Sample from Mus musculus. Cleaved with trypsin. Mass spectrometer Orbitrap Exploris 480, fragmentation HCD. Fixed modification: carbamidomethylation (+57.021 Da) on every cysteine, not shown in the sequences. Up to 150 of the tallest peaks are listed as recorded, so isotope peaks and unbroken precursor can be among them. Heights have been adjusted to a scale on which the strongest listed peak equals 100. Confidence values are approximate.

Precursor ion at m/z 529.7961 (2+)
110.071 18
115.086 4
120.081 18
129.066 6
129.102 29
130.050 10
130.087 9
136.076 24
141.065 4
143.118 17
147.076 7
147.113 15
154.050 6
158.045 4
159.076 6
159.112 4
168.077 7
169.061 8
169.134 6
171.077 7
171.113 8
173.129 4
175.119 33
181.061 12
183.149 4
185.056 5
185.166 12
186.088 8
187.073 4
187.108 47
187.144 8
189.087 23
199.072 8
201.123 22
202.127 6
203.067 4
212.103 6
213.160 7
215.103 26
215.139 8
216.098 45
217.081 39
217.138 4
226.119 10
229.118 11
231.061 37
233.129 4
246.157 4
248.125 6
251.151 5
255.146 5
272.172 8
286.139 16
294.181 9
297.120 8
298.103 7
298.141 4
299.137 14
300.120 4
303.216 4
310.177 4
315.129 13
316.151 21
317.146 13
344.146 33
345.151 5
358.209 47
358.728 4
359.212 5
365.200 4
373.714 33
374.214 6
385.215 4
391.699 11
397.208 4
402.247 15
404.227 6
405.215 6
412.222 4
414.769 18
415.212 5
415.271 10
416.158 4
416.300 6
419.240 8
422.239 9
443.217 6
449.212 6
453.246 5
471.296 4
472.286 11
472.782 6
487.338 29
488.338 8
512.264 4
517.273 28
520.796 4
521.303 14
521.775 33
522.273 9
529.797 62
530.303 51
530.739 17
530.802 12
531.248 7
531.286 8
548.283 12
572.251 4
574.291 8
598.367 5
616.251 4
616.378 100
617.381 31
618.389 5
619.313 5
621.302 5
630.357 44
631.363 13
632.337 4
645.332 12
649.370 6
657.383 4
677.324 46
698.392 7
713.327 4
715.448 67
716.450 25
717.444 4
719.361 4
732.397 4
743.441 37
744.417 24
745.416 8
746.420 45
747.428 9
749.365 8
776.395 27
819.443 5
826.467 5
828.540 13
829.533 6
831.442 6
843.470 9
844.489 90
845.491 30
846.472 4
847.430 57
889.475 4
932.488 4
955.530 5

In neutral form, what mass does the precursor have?
Neutral mass: 1057.578 Da; formula: (m/z − 1.00728) × 2.

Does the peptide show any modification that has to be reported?
Yes, specifically deamidation on N1.

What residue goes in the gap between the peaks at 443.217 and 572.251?
The spacing comes out at 129.034. That corresponds to glutamate (E), residue mass 129.043.

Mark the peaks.
175.12 y(1), 303.22 y(2), 416.30 y(3), 487.34 y(4), 616.38 y(5), 715.45 y(6), 828.54 y(7), 414.77 y(7)++, 472.29 y(8)++, 231.06 b(2), 344.15 b(3), 443.22 b(4), 572.25 b(5), 598.37 y(5)-H2O, 203.07 a(2), 316.15 a(3), 520.80 parent-H2O++, 529.80 parent++, 345.15 b(3) 13C, 415.27 y(7)++ 13C, 488.34 y(4) 13C, 530.30 parent++ 13C, 530.80 parent++ 13C2, 617.38 y(5) 13C, 618.39 y(5) 13C2, 716.45 y(6) 13C

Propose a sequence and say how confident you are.
N[Deamidated]DLVEALKR
Match confidence: secure, 99%
Alternative assignments: none

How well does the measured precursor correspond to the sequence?
The m/z should be 529.7957 in theory, so the error is +0.8 ppm.

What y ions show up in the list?
y1, y2, y3, y4, y5, y6, y7 and y8.

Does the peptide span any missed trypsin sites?
The missed-cleavage count is 1, with no cut after K8.

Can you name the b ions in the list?
b2, b3, b4 and b5.